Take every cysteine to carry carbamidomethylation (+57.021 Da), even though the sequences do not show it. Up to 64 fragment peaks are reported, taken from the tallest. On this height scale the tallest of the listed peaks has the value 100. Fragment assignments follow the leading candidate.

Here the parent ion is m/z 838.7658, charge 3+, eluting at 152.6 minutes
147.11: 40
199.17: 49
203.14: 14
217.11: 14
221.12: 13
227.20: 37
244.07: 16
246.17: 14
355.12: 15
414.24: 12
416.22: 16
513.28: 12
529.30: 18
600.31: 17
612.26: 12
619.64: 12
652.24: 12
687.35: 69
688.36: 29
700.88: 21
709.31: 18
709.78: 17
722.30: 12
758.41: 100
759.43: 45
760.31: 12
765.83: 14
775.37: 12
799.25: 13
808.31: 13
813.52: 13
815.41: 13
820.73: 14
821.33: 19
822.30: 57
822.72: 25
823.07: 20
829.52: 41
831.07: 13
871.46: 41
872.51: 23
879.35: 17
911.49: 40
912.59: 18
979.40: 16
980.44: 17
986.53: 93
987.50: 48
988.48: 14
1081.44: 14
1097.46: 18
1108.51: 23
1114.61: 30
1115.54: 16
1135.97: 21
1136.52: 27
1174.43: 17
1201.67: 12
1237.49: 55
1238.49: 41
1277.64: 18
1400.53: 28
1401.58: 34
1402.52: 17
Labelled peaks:
147.11: y1
246.17: y2
416.22: y4
529.30: y5
600.31: y6
687.35: y7
758.41: y8
871.46: y9
986.53: y10
1114.61: y11
1277.64: y12
227.20: b2
355.12: b3
1108.51: b10
1237.49: b11
619.64: b11++
1400.53: b12
700.88: b12++
822.30: b14++
879.35: b15++
813.52: b14-H2O++
199.17: a2
979.40: b9 or y18++
688.36: y7 iso1
759.43: y8 iso1
872.51: y9 iso1
987.50: y10 iso1
1115.54: y11 iso1
1238.49: b11 iso1
Proposed peptide: ILQN[Deamidated]SHGVEEEYQDLASALGLVK, likely, 80%; or something else, long shot, 20%

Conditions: The analysed material came from Mus musculus. HA immunoprecipitation, on-bead/in-solution tryptic digestion, StageTip cleanup; 50 cm EASY-Spray C18, 190 min gradient on Ultimate 3000 coupled to Orbitrap Fusion Lumos, HCD with ion trap MS2. The protease here was trypsin. Spectra from Orbitrap Fusion Lumos, fragmentation method HCD. Fragment m/z values are accurate only to about 0.5.